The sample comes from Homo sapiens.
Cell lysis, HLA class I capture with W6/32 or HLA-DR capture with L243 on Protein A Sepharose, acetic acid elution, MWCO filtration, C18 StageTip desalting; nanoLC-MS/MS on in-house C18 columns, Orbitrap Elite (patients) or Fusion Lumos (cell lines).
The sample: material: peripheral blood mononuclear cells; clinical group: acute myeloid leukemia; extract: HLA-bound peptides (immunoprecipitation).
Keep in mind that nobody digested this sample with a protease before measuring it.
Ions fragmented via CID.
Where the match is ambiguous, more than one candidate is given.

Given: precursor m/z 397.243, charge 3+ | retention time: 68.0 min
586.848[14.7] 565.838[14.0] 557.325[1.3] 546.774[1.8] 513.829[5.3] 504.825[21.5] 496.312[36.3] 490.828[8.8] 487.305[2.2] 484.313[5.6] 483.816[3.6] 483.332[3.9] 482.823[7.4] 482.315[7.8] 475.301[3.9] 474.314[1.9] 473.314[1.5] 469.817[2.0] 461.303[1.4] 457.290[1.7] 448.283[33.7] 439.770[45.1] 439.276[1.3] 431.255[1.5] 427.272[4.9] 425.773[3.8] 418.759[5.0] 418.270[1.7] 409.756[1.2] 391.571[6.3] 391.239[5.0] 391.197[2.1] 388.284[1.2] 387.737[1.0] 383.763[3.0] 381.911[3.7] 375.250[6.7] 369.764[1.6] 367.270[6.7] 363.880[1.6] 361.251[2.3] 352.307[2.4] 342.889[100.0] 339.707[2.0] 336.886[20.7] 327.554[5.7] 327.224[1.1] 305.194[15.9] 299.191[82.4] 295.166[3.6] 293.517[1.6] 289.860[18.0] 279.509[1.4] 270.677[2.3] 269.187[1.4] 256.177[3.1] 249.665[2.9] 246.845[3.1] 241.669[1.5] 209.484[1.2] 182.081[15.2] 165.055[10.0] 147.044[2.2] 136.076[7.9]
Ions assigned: y1 +Y (182.08), y2 +L (295.17), b4^2 (270.68), b5^2 +L (327.22), b6^2 +I (383.76), b7^2 +E (448.28), b8^2 +L (504.83), b6-17^2 (375.25), b7-18^2 (439.28), b7-17^2 (439.77), b8-17^2 (496.31), p-18^3 (391.24), p-17^3 (391.57), imm. Y (136.08)
Sequences that fit:
#1 RARRLIELY, almost certain, 98%
PTMs: none | Theoretical neutral mass: 1188.7091 Da | Cleavages seen: 5 of 8 | Organism: Homo sapiens | Residues the ladder does not order: R1-R4